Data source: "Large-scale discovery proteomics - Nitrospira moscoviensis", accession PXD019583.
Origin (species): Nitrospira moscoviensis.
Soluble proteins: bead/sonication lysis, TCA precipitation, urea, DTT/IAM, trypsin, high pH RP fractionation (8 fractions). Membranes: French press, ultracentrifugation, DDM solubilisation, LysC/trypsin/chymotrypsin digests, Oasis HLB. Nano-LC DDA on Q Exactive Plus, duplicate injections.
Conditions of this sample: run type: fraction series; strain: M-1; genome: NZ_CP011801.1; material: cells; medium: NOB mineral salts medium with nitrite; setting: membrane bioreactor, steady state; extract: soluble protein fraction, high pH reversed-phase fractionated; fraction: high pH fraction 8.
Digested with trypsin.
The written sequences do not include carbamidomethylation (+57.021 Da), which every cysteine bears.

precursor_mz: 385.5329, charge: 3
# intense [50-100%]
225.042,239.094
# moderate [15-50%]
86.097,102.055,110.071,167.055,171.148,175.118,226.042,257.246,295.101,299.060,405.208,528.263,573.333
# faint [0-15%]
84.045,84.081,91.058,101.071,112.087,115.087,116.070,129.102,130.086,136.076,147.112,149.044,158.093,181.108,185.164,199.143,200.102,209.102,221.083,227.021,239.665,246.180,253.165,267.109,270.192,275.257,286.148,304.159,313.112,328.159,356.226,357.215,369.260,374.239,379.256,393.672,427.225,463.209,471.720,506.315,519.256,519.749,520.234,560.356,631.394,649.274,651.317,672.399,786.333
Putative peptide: VLRHEDTER
Match probability: 99%
Calculated monoisotopic mass: 1153.5840 Da
Intensity explained: 33%
Bond coverage: 8 of 8
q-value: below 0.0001
Source protein: peptide-methionine (R)-S-oxide reductase (msrB, A0A0K2GDQ0)
Residues: 31-39
Species: Nitrospira moscoviensis
Residues whose order the peaks leave open: none
Matched peaks: 528.263 [y(8)^2+], 110.071 [imm. H], 175.118 [y(1)], 405.208 [y(3)], 86.097 [imm. L/I], 102.055 [imm. E], 471.720 [y(7)^2+], 84.045 [imm. E-H2O], 520.234 [y(4)], 112.087 [imm. R-NH3], 185.164 [a(2)], 369.260 [b(3)], 649.274 [y(5)], 786.333 [y(6)], 393.672 [y(6)^2+], 158.093 [y(1)-NH3], 506.315 [b(4)], 304.159 [y(2)], 463.209 [y(7)-NH3^2+], 519.749 [y(8)-NH3^2+], 519.256 [y(8)-H2O^2+], 286.148 [y(2)-H2O]